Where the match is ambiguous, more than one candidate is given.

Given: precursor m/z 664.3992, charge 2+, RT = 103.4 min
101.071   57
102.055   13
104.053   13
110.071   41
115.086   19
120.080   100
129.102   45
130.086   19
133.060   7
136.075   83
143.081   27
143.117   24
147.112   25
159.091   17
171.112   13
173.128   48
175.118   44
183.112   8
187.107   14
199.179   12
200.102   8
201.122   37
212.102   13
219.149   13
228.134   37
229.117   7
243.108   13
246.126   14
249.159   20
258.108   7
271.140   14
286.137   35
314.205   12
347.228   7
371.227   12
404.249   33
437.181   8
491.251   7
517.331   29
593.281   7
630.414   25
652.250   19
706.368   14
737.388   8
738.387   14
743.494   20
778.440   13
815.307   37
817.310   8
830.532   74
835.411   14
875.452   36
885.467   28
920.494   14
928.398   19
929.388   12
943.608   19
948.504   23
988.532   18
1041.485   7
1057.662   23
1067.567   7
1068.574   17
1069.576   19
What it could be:
1) AAQNLSILLGSIK | secure
PTMs: none; Elemental formula: C59H106N16O18; Precursor mass error: -2.4 ppm; Intensity explained: 32%; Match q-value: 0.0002; Residues whose order the peaks leave open: S11-I12
Labelled peaks: imm. Q at 101.071; a2 at 115.086; y1-H2O at 129.102; y1-NH3 at 130.086; b2 at 143.081; y1 at 147.112; b3 at 271.140; int(LSI) at 314.205; y3 at 347.228; int(LLGS) at 371.227; y4 at 404.249; y5 at 517.331; y6 at 630.414; y7 at 743.494; y8 at 830.532; y9 at 943.608; y10 at 1057.662

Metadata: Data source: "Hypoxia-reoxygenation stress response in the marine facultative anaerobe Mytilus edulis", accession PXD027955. organism=Mytilus edulis. The sample: material: digestive gland mitochondria; extract: phosphoprotein enrichment; treatment: hypoxia-reoxygenation (10 min anoxia, 15 min reoxygenation). Cleaved with trypsin. The instrument in this experiment was Q Exactive.